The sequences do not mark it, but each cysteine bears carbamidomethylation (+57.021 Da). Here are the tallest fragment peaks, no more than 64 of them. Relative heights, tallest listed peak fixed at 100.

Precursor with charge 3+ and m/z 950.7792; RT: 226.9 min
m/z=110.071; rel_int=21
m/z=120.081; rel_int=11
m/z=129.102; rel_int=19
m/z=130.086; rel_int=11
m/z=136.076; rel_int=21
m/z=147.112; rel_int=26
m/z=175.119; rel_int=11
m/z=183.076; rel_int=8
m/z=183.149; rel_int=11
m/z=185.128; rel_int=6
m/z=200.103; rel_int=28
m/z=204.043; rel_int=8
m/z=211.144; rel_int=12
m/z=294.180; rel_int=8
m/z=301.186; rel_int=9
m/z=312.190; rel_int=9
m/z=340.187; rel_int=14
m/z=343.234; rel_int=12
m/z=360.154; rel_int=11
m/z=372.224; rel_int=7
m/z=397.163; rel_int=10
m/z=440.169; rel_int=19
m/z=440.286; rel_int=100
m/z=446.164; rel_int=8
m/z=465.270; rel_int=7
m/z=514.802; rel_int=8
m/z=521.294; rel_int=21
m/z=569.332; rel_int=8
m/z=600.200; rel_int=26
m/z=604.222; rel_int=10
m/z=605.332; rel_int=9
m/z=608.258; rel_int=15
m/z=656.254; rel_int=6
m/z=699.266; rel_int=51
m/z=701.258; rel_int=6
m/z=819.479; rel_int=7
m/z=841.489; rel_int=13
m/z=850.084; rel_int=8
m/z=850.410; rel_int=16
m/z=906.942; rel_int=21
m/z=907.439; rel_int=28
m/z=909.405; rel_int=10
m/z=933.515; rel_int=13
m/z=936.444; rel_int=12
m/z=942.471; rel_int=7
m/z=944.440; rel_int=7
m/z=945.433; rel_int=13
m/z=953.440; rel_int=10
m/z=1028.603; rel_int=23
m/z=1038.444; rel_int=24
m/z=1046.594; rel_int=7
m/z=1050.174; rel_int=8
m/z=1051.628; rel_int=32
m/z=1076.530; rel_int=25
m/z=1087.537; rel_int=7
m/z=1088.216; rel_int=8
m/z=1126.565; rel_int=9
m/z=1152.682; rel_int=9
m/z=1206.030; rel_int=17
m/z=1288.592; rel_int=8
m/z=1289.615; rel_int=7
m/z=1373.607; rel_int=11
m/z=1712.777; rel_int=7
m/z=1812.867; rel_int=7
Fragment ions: 110.071: imm(H); 120.081: imm(F); 129.102: y_1-H2O; 130.086: y_1-NH3; 136.076: imm(Y); 147.112: y_1; 183.149: internal-PL-CO; 204.043: b_1; 211.144: internal-PL; 294.180: internal-PPV; 340.187: internal-PLE; 343.234: y_3; 360.154: internal-PFD; 397.163: internal-VHC; 440.169: b_3; 440.286: y_4; 514.802: y_9-H2O++; 569.332: y_5; 600.200: b_4; 604.222: internal-PFDED; 605.332: y_10++; 699.266: b_5; 819.479: y_7; 906.942: y_15++; 907.439: y_15++ iso1; 909.405: b_7; 933.515: y_8; 1028.603: y_9-H2O; 1038.444: b_8; 1046.594: y_9; 1076.530: y_18++; 1206.030: b_19++; 1812.867: y_15
Best candidate: [Carbamyl]-CVHCVPLEPFDEDYLNHLEPPVK
Assignment confidence: 99%
Also possible: none
Mods: carbamylation on the N-terminus; Theoretical neutral mass: 2849.3153 Da; Backbone bonds with an ion: 14 of 22; Organism: Homo sapiens; Residues whose order the peaks leave open: V2-H3, P6-L7, P9-D13, H17-L18, P21-V22

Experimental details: The origin of the sample is Homo sapiens. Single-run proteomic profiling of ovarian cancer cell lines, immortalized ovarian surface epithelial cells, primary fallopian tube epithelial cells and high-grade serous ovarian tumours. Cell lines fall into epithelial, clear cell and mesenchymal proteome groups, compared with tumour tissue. Sample conditions: material: cell line; strain: 59M. The proteins were cleaved with trypsin. How were the ions fragmented? By HCD.